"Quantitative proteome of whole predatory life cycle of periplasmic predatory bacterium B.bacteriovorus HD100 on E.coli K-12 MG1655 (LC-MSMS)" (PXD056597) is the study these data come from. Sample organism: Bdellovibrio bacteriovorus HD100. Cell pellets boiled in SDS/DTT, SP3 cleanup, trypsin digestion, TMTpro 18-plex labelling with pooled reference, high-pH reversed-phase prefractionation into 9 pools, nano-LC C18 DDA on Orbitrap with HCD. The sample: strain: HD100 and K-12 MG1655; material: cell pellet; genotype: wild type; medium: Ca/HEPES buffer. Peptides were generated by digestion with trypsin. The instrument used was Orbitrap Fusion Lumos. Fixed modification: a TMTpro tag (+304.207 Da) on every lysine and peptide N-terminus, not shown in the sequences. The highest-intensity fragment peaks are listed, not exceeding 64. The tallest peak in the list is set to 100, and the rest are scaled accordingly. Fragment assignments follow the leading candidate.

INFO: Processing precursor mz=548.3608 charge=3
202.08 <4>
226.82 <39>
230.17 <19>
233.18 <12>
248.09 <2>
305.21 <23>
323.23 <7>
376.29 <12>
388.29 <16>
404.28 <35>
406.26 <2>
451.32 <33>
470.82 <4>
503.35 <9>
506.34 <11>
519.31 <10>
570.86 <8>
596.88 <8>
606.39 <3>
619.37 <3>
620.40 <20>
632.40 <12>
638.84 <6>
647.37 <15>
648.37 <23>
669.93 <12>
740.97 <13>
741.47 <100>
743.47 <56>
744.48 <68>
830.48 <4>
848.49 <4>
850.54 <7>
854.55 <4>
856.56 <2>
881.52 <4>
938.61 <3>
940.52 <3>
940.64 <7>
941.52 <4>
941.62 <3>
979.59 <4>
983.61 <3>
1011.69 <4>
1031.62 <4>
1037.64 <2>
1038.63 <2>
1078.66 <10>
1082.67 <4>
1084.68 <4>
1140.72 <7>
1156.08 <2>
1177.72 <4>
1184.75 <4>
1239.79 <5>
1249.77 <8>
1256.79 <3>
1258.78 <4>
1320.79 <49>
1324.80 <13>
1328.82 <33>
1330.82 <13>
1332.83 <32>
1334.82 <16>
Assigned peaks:
intact tag 305.21
a1 376.29
b1 404.28
y1 451.32
y3 2+ 470.82
b2 503.35
y4 2+ 506.34
y5 2+ 570.86
b6 2+ 596.88
y6 2+ 620.40
b3 632.40
y3 940.64
y4 1011.69
y5 1140.72
y6 1239.79
Peptide call: VVEAGKK, probability 0.99
PTMs: only the fixed ones
Molecular formula: C56[13C]21H134N12[15N]6O19
Calculated mass: 1642.0599 Da
Intensity explained: 23%
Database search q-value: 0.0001
Organism: Bdellovibrio bacteriovorus